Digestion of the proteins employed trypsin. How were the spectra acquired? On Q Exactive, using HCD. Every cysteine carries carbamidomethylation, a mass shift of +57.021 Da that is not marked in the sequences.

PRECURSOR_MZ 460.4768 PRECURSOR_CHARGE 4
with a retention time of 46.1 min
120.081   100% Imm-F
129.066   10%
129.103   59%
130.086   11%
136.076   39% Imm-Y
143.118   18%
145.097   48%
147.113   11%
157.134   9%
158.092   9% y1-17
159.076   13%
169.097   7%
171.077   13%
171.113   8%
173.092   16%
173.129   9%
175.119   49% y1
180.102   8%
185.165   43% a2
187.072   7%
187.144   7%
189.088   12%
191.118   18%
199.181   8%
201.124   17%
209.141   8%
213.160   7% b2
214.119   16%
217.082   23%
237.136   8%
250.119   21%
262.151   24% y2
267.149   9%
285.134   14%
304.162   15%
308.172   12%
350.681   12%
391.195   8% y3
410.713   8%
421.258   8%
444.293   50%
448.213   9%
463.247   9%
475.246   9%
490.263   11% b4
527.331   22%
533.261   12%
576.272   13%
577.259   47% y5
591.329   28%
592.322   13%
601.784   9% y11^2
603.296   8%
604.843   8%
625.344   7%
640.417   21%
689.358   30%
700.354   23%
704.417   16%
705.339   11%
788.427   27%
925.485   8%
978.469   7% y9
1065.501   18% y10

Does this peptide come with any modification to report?
No, there is none to report.

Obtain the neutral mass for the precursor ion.
(m/z − 1.00728) × 4 = 1837.878 Da.

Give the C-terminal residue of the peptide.
Residue: arginine (R).

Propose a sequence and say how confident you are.
LVNYFHSAAMKGEESR - confident, 99%

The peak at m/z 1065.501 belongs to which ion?
Peak m/z 1065.501 -> y10: the last 10 residues (SAAMKGEESR), charge 1+.

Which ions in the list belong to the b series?
b2 and b4.

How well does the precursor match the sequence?
By calculation the m/z is 460.4768, which means an error of 0.0 ppm.